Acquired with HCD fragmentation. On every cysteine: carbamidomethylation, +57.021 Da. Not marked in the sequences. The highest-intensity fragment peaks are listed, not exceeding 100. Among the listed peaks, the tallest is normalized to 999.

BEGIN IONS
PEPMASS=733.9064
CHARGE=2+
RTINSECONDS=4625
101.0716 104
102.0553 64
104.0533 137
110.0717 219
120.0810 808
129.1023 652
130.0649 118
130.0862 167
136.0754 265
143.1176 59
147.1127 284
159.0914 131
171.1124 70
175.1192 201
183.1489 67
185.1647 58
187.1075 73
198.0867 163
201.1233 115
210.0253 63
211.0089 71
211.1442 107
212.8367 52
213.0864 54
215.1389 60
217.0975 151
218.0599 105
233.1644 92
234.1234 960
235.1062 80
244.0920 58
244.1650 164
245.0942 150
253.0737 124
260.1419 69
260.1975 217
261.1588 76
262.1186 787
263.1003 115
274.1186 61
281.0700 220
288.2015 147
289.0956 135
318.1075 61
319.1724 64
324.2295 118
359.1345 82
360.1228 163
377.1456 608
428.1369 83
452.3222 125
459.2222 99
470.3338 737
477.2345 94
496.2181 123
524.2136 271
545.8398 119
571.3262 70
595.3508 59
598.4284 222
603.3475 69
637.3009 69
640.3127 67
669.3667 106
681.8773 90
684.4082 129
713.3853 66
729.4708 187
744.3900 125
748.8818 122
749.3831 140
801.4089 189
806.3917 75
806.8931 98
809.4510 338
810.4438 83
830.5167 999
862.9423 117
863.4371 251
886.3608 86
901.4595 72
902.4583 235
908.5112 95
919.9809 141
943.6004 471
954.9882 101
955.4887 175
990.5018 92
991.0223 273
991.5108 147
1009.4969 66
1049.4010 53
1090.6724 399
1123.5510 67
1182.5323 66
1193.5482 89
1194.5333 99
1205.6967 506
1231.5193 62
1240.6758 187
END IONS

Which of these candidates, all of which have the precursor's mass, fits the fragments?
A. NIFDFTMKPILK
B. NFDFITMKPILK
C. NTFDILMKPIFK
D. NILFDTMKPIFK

NFDFITMKPILK, labeled B. Ion types: b and y; matched: 7 for A, 15 for B, 1 for C and 1 for D.

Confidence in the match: 99%
Assigned peaks: 104.0533 -> imm(M), 120.0810 -> imm(F), 129.1023 -> y1-H2O, 130.0862 -> y1-NH3, 147.1127 -> y1, 183.1489 -> int(PI-CO), 211.1442 -> int(PI), 215.1389 -> int(IT), 233.1644 -> int(FI-CO), 234.1234 -> a2, 235.1062 -> int(FD-CO), 245.0942 -> b2-NH3, 260.1419 -> int(MK), 260.1975 -> y2, 261.1588 -> int(FI), 262.1186 -> b2, 263.1003 -> int(FD), 324.2295 -> int(PIL), 359.1345 -> b3-H2O, 360.1228 -> b3-NH3, 377.1456 -> b3, 452.3222 -> y4-H2O, 470.3338 -> y4, 477.2345 -> int(DFIT), 496.2181 -> a4, 524.2136 -> b4, 545.8398 -> y9^2+, 598.4284 -> y5, 603.3475 -> y10^2+, 637.3009 -> b5, 729.4708 -> y6, 830.5167 -> y7, 943.6004 -> y8, 1090.6724 -> y9, 1205.6967 -> y10